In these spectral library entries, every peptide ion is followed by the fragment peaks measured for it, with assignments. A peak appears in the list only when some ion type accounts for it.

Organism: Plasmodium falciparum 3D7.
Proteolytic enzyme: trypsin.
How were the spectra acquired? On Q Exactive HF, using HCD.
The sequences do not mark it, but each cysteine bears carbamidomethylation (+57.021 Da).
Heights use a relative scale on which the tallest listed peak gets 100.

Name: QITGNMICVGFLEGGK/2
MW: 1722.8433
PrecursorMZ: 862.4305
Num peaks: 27
120.081 22 imm. F
129.102 32 y1-H2O
130.086 19 y1-NH3
147.113 27 y1
159.077 13 int(TG)
204.135 26 y2
214.155 100 a2
225.123 16 b2-NH3
242.149 21 b2
261.156 63 y3
273.118 61 int(TGN)
317.128 13 int(CVG)
325.186 13 b3-H2O
326.170 19 b3-NH3
372.186 18 y4-H2O
390.198 41 y4
404.158 16 int(TGNM)
496.246 12 b5-H2O
497.235 23 b5-NH3
503.282 36 y5
628.281 42 b6-NH3
650.349 15 y6
707.373 82 y7
966.470 68 y9
1079.557 26 y10
1210.590 13 y11
1482.724 13 y14
Reliability: 99%

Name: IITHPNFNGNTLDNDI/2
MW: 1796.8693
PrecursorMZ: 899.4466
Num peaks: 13
199.181 100 a2
227.175 54 b2
229.118 55 y2-H2O
247.128 37 y2
345.104 66 int(DND)
437.287 45 a4
465.283 71 b4
937.491 52 b8
994.514 43 b9
1108.548 80 b10
1191.590 56 b11-H2O
1209.605 56 b11
1437.715 40 b13
Reliability: 99%